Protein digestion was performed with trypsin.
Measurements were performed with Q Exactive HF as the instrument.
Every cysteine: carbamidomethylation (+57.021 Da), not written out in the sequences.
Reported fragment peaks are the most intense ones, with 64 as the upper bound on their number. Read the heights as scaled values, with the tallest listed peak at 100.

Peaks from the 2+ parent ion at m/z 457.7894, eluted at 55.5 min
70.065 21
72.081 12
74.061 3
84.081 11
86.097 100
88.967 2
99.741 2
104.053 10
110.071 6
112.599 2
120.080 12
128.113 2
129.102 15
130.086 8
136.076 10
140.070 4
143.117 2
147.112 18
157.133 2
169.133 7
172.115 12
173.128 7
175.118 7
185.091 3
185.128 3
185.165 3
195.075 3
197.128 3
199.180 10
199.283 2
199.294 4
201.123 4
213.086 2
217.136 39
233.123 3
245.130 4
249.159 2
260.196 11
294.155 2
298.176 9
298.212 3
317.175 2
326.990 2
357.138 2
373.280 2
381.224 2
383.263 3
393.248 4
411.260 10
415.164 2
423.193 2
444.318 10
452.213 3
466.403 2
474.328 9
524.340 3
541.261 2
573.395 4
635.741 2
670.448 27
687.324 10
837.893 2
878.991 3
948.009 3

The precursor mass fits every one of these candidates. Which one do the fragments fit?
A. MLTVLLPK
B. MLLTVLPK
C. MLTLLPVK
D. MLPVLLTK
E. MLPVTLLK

Answer: E

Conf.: confident
Matched peaks: 70.065 [P immonium]; 72.081 [V immonium]; 74.061 [T immonium]; 84.081 [K-NH3 immonium]; 86.097 [L/I immonium]; 104.053 [M immonium]; 129.102 [y(1)-H2O]; 130.086 [y(1)-NH3]; 147.112 [y(1)]; 169.133 [internal PV-CO]; 173.128 [internal VT-CO]; 197.128 [internal PV]; 201.123 [internal VT]; 217.136 [a(2)]; 245.130 [b(2)]; 260.196 [y(2)]; 298.176 [internal PVT]; 373.280 [y(3)]; 383.263 [y(7)-H2O++]; 411.260 [internal LPVT]; 474.328 [y(4)]; 524.340 [internal PVTLL]; 573.395 [y(5)]; 670.448 [y(6)]